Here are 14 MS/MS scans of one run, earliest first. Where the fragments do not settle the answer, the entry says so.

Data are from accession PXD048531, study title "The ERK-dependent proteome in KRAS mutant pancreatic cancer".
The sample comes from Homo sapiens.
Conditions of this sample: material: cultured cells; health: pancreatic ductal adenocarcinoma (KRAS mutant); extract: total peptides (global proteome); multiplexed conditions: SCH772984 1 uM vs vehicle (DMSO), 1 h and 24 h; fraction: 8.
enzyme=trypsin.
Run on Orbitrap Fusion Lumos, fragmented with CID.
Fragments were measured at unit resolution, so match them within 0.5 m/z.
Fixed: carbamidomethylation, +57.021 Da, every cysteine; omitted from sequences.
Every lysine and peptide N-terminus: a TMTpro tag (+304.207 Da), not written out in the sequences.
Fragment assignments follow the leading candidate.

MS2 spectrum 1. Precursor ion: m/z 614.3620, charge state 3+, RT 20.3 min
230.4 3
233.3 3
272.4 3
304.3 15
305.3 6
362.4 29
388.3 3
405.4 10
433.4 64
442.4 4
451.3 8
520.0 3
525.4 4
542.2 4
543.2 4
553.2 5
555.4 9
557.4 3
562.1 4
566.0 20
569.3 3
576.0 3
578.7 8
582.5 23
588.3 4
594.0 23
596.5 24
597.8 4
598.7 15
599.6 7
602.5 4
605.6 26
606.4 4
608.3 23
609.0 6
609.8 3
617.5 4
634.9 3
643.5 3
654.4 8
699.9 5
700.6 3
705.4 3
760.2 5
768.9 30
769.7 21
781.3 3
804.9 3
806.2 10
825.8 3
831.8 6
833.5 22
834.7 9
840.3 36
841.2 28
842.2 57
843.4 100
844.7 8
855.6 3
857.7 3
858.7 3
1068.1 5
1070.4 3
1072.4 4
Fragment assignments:
304.3  y2 +ER
433.4  y3 +E
617.5  y5 +PS
525.4  y6²⁺ +K
594.0  y7²⁺ +H
643.5  y8²⁺ +V
442.4  b1 +H
555.4  b2 +L
654.4  b3 +V
768.9  b8²⁺
833.5  b9²⁺ +E
608.3  precursor-H2O³⁺
Best candidate: HLVHKPSEER as its M+1 isotope - firm
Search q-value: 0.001

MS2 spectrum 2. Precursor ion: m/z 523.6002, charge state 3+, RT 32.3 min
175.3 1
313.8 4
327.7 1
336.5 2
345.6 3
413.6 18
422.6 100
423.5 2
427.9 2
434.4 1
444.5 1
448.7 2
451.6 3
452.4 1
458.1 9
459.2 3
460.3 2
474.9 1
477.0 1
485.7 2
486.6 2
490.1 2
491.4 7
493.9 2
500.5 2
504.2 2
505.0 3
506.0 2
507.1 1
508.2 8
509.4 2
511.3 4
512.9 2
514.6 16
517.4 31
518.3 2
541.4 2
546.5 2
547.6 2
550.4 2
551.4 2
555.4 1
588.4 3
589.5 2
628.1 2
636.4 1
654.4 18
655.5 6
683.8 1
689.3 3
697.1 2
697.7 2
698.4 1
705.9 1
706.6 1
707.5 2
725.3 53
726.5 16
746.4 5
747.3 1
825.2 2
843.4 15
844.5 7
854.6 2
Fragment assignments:
588.4  y4
689.3  y5 +T
746.4  y6 +G
843.4  y7 +P
422.6  y7²⁺
458.1  y8²⁺ +A
654.4  b3 +EGY
725.3  b4 +A
413.6  y7-H2O²⁺ or y7-NH3²⁺
517.4  precursor-H2O³⁺
655.5  b3 iso1
726.5  b4 iso1
747.3  y6 iso1
844.5  y7 iso1
Best candidate: EGYAPGTEFHR as its M+1 isotope - firm
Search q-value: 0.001

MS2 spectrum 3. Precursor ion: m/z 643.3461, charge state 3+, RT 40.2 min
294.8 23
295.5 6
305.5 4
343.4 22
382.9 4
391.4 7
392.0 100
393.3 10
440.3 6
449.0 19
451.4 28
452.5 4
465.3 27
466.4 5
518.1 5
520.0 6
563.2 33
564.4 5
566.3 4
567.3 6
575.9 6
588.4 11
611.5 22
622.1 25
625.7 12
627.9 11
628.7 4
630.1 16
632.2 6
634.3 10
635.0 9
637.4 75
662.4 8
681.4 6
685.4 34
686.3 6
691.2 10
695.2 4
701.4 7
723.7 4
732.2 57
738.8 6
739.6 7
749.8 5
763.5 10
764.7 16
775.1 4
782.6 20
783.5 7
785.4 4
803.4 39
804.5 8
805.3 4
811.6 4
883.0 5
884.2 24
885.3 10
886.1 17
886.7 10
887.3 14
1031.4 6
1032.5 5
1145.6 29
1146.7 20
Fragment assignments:
451.4  y1 +K
588.4  y2 +H
294.8  y2²⁺
685.4  y3 +P
782.6  y4 +P
392.0  y4²⁺
449.0  y5²⁺ +N
563.2  y7²⁺ +PM
732.2  y11²⁺
465.3  b1 +C
803.4  b5
1031.4  b7 +PM
1145.6  b8 +N
622.1  b9²⁺ +P
785.4  b5-H2O
343.4  y3²⁺ or y6³⁺
637.4  precursor-H2O³⁺
452.5  y1 iso1
466.4  b1 iso1
686.3  y3 iso1
783.5  y4 iso1
804.5  b5 iso1
1146.7  b8 iso1
Best candidate: CPPGSPMNPPHK as its M+1 isotope - firm
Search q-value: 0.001

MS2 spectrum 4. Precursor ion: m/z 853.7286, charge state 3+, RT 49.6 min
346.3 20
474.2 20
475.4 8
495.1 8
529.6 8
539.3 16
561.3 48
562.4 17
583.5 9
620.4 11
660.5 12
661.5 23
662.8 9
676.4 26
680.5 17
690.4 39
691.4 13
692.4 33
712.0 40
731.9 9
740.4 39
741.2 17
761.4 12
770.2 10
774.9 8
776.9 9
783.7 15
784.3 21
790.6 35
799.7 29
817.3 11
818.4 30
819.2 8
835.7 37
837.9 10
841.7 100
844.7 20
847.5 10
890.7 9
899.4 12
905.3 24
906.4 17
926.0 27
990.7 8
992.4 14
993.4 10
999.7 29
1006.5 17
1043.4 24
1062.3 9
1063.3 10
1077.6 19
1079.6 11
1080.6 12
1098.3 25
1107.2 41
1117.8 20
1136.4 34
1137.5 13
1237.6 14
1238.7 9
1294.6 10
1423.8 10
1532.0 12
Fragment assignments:
346.3  y4
474.2  y6 +GA
561.3  y7 +S
690.4  y8 +E
761.4  y9 +A
905.3  y11 +GS
992.4  y12 +S
1079.6  y13 +S
1136.4  y14 +G
661.5  y17²⁺ +GGA
776.9  y19²⁺ +AC
841.7  y20²⁺ +E
620.4  b3 +SLD
790.6  b5 +GL
1006.5  b7 +SE
1077.6  b8 +A
1237.6  b9 +C
1294.6  b10 +G
712.0  b12²⁺ +GA
740.4  b13²⁺ +G
784.3  b14²⁺ +S
899.4  b17²⁺ +SGS
999.7  b19²⁺ +AE
1043.4  b20²⁺ +S
1107.2  b22²⁺ +GA
774.9  b14-H2O²⁺
818.4  b15-H2O²⁺
926.0  b18-H2O²⁺
990.7  b19-H2O²⁺
475.4  y6 iso1
562.4  y7 iso1
691.4  y8 iso1
906.4  y11 iso1
993.4  y12 iso1
1137.5  y14 iso1
1238.7  b9 iso1
Best candidate: SLDGLSEACGGAGSSGSAESGAGGGR as its M+1 isotope - firm
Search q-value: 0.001

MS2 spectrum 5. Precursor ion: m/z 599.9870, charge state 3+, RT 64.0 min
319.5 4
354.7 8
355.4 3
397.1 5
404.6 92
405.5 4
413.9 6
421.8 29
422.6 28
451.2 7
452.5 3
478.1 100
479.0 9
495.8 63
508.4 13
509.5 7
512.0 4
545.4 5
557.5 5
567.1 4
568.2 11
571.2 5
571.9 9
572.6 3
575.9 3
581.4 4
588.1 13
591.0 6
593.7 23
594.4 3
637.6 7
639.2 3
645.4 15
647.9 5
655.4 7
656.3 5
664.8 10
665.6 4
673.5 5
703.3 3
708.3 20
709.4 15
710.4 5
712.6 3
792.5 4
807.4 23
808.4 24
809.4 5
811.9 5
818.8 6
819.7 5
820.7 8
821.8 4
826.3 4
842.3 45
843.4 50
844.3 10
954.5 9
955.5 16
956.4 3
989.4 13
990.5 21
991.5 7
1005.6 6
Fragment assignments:
842.3  y7
421.8  y7²⁺
989.4  y8 +F
708.3  b5
354.7  b5²⁺
807.4  b6 +V
954.5  b7 +F
478.1  b7²⁺
Best candidate: FGGAAVFPNQEQAR as its M+2 isotope - tentative; or FGGAAVFPN(deam)QEQAR as its M+1 isotope - speculative; or FGGAAVFPNQ(deam)EQAR as its M+1 isotope - speculative
Either deamidation, or the instrument picked a heavier isotope.

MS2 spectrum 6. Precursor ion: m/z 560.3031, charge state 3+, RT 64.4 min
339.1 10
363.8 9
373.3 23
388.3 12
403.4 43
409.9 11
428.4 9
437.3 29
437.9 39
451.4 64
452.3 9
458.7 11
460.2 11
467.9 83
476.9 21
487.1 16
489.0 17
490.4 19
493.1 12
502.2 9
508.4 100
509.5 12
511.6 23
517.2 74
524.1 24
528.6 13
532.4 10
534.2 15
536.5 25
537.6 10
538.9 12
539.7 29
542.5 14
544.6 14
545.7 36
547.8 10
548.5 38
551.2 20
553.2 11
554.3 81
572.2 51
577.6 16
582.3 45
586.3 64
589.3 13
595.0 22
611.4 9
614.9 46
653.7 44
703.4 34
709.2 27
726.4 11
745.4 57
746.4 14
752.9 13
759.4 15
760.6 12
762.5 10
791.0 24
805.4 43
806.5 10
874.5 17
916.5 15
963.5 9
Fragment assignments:
451.4  y1 +K
611.4  y2 +C
726.4  y3 +D
437.3  y4²⁺ +F
572.2  y7²⁺ +AVV
805.4  b5
403.4  b5²⁺
476.9  b6²⁺ +F
534.2  b7²⁺ +D
467.9  b6-H2O²⁺
508.4  a2
554.3  precursor-H2O³⁺
452.3  y1 iso1
806.5  b5 iso1
Best candidate: ACAVVFDCK as its M+1 isotope - fair

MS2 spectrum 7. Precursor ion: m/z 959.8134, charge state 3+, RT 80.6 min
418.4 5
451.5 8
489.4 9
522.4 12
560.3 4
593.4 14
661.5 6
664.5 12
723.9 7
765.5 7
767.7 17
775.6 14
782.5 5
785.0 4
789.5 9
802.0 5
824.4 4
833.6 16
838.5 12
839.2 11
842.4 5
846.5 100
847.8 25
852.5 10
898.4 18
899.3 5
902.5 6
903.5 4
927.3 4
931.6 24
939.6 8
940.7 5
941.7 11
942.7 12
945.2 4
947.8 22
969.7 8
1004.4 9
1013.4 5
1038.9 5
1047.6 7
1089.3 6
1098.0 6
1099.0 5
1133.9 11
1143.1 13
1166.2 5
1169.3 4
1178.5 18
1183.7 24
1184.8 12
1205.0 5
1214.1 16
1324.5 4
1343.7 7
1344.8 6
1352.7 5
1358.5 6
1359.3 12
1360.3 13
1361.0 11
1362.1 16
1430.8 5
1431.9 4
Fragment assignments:
451.5  y1 +K
522.4  y2 +A
593.4  y3 +A
664.5  y4 +A
765.5  y5 +T
852.5  y6 +S
939.6  y7 +S
1183.7  y9 +PF
1343.7  y10 +C
1430.8  y11 +S
789.5  b4
902.5  b5 +L
723.9  b9²⁺
767.7  b10²⁺ +S
847.8  b11²⁺ +C
969.7  b13²⁺ +PF
1178.5  b18²⁺
775.6  y12-H2O²⁺
838.5  b11-H2O²⁺
1047.6  b15-H2O²⁺
903.5  b5 iso1
940.7  y7 iso1
1184.8  y9 iso1
1344.8  y10 iso1
1431.9  y11 iso1
Best candidate: ELLELSCCHSCPFSSTAAAK as its M+1 isotope - firm
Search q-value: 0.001

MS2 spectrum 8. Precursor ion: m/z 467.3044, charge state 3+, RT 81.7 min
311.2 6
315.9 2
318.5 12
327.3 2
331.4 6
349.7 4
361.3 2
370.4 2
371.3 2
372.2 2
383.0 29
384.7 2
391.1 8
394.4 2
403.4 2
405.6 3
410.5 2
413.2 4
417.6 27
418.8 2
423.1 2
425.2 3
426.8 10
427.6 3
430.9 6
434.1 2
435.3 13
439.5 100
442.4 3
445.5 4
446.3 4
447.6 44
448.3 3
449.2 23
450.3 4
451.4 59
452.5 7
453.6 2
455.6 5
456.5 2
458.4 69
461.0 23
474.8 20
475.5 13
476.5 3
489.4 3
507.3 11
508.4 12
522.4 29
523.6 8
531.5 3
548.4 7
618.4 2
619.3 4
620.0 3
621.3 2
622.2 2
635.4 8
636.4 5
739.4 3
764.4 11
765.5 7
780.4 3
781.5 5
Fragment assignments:
451.4  y1 +K
522.4  y2 +A
635.4  y3 +L
489.4  b2 +IA
764.4  b4 +FQ
383.0  b4²⁺
439.5  b5²⁺ +L
474.8  b6²⁺ +A
461.0  precursor-H2O³⁺
452.5  y1 iso1
523.6  y2 iso1
765.5  b4 iso1
Best candidate: IAFQLAK as its M+1 isotope - firm
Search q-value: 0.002

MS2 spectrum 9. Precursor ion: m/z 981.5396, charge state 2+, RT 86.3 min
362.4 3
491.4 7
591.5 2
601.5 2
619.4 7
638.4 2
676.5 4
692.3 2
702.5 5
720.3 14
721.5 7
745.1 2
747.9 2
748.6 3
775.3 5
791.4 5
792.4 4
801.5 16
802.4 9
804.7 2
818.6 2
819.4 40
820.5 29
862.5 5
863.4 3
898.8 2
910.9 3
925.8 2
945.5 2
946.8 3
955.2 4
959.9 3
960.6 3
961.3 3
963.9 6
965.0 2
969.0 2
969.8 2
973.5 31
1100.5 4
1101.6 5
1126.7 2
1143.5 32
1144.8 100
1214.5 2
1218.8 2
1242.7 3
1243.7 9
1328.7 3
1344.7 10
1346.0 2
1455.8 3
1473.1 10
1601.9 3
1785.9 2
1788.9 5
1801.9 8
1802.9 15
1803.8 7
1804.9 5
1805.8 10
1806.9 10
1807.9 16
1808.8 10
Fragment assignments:
862.5  y7
1143.5  y10 +PAL
1242.7  y11 +V
619.4  b3 +GEQ
720.3  b4 +T
819.4  b5 +V
1100.5  b8 +PAL
1455.8  b11 +NLQ
1126.7  y10-NH3
801.5  b5-H2O
692.3  a4
791.4  a5
973.5  precursor-NH3²⁺
721.5  b4 iso1
863.4  y7 iso1
Best candidate: GEQTVPALNLQNAFR - firm
Error: -0.4 ppm
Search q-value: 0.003

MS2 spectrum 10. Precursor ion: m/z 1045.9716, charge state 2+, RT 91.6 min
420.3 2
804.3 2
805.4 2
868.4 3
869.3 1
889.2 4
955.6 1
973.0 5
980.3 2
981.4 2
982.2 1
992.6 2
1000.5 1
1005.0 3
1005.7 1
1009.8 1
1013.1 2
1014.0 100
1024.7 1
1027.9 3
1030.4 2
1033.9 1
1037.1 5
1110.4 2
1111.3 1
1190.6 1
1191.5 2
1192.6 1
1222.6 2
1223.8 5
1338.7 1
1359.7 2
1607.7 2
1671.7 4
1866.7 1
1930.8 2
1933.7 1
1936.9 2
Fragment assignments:
980.3  y7
1222.6  y9 +LE
868.4  b5
1671.7  b11
869.3  b5 iso1
Best candidate: DM(ox)GEDLECLCQIMR as its M+1 isotope - fair

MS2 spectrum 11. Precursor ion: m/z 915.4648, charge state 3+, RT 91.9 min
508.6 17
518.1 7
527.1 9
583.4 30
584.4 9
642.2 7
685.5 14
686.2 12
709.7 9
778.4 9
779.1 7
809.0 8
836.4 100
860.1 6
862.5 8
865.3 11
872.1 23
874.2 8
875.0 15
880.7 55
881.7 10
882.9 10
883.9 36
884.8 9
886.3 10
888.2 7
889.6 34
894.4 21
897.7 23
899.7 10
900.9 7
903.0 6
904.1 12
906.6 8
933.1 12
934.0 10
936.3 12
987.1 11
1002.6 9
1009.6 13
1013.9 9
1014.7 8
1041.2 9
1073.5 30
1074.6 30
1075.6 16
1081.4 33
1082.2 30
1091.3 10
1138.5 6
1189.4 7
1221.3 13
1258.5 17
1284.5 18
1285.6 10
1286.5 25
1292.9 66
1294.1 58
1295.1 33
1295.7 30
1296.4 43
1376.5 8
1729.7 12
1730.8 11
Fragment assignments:
874.2  y6
1002.6  y7 +Q
1073.5  y8 +A
865.3  y13²⁺
1081.4  y14²⁺ +K
1138.5  y15²⁺ +D
583.4  b2 +YD
508.6  b3²⁺ +K
685.5  b6²⁺ +PQE
778.4  b7²⁺ +W
836.4  b8²⁺ +D
1221.3  b14²⁺
862.5  b9-H2O²⁺
584.4  b2 iso1
Best candidate: YDKPQEWDAQFFNYQR as its M+1 isotope - tentative; or YDKPQ(deam)EWDAQFFNYQR - tentative; or YDKPQEWDAQ(deam)FFNYQR - speculative
Either deamidation, or the instrument picked a heavier isotope.

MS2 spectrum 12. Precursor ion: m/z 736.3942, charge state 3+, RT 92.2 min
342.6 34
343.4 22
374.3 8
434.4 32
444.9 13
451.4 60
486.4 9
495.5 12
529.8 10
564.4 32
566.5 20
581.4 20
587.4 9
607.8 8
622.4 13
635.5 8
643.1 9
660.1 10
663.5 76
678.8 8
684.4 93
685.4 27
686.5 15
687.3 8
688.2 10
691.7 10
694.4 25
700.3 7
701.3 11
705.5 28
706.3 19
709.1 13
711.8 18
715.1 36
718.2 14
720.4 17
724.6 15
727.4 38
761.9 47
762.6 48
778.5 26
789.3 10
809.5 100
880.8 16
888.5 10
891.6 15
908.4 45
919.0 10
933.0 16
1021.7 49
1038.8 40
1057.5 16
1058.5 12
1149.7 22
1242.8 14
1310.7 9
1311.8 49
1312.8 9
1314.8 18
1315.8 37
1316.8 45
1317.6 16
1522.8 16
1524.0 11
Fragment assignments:
587.4  y5
684.4  y6 +P
1057.5  y9 +PYL
529.8  y9²⁺
660.1  y11²⁺ +TC
789.3  b5
888.5  b6 +V
1149.7  b8 +TC
705.5  b10²⁺ +PY
1522.8  b11 +L
761.9  b11²⁺
700.3  y12-H2O²⁺
566.5  b8-H2O²⁺
685.4  y6 iso1
1058.5  y9 iso1
1524.0  b11 iso1
Best candidate: VAEGQVTCPYLPPFPAR as its M+1 isotope - fair

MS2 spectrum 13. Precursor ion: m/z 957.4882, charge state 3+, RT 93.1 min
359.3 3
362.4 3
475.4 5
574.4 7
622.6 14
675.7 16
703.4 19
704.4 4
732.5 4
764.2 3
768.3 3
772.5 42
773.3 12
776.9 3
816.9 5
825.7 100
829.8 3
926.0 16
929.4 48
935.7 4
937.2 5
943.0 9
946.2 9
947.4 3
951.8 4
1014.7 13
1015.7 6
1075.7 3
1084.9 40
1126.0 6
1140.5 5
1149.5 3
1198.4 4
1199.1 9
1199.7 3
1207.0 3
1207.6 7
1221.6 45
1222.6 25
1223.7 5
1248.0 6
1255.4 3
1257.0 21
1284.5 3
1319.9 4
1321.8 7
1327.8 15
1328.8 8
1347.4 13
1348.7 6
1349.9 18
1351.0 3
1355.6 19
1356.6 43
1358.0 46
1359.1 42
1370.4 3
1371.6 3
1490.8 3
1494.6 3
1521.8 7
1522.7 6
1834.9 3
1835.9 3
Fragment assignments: no assignments
Best candidate: unidentified

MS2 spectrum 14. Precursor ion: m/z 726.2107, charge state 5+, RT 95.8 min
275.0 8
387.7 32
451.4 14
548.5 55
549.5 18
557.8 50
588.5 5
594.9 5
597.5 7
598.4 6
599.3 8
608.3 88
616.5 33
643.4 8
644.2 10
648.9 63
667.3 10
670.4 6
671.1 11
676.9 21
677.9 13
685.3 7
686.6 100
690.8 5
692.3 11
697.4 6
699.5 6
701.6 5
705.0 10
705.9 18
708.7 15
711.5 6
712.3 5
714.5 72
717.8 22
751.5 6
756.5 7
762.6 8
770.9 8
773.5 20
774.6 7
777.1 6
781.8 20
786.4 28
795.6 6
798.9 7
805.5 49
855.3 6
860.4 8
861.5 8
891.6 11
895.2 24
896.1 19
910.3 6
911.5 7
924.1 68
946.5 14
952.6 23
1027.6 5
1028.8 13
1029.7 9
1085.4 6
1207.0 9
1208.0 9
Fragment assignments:
451.4  y1 +K
548.5  y2 +P
773.5  y4 +PQ
387.7  y4²⁺
608.3  y9²⁺
588.5  b3 +GLL
557.8  b8²⁺
671.1  b10²⁺ +PE
714.5  b11²⁺ +S
924.1  b16²⁺
1207.0  b22²⁺
756.5  y4-NH3
910.3  y16-H2O²⁺
549.5  y2 iso1
774.6  y4 iso1
Best candidate: GLLAQ(deam)GLRPESPPPAGPLLNGAPAGESPQPK as its M+1 isotope - fair; or GLLAQGLRPESPPPAGPLLN(deam)GAPAGESPQPK as its M+1 isotope - speculative